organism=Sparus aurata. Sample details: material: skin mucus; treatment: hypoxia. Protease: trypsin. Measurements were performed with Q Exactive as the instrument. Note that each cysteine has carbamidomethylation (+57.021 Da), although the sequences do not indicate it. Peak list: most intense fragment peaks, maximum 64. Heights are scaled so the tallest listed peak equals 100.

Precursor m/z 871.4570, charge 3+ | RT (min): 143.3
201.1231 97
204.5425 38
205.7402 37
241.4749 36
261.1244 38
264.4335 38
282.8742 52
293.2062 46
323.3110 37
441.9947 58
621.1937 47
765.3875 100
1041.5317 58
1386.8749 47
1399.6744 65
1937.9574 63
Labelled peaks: y6 = 765.3875 | y8 = 1041.5317 | y12 = 1399.6744 | b2 = 201.1231
Plausible peptides:
1) SLSSLGNVISALAEGTAYIPYRDSK - low